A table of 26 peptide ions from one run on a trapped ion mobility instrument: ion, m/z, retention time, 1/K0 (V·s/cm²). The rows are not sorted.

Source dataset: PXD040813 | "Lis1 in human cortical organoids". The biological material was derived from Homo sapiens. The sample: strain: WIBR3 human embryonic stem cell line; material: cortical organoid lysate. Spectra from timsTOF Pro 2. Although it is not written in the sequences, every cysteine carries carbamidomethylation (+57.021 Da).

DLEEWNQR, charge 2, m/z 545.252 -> 1/K0 0.838, RT 29.6 min
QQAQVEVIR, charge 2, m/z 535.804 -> 1/K0 0.849, RT 19.2 min
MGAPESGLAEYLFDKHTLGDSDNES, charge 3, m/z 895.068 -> 1/K0 0.940, RT 66.3 min
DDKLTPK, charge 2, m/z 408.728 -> 1/K0 0.774, RT 2.8 min
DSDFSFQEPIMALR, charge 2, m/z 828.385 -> 1/K0 1.003, RT 73.0 min
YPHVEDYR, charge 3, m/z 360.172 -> 1/K0 0.670, RT 18.7 min
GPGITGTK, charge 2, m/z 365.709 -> 1/K0 0.691, RT 5.0 min
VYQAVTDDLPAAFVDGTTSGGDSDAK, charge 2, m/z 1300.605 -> 1/K0 1.266, RT 64.2 min
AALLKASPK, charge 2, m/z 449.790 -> 1/K0 0.811, RT 9.4 min
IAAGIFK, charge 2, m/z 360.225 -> 1/K0 0.668, RT 30.2 min
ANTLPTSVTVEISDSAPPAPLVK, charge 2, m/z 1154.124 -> 1/K0 1.212, RT 66.6 min
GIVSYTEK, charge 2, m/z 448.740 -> 1/K0 0.763, RT 17.3 min
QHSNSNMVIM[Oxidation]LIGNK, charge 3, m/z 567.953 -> 1/K0 0.815, RT 45.9 min
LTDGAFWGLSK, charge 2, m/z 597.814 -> 1/K0 0.861, RT 54.3 min
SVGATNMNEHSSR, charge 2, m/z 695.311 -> 1/K0 0.978, RT 4.1 min
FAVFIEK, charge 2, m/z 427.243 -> 1/K0 0.734, RT 44.1 min
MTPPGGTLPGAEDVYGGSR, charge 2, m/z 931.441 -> 1/K0 1.058, RT 48.2 min
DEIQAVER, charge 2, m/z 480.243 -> 1/K0 0.783, RT 18.1 min
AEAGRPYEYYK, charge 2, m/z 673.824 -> 1/K0 0.958, RT 15.3 min
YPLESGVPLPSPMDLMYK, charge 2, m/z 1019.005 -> 1/K0 1.147, RT 84.0 min
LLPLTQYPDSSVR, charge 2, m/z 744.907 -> 1/K0 0.984, RT 50.8 min
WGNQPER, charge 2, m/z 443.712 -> 1/K0 0.728, RT 7.7 min
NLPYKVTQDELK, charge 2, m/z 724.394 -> 1/K0 0.991, RT 33.2 min
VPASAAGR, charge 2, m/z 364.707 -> 1/K0 0.688, RT 1.4 min
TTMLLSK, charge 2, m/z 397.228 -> 1/K0 0.724, RT 20.6 min
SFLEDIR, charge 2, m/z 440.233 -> 1/K0 0.776, RT 43.6 min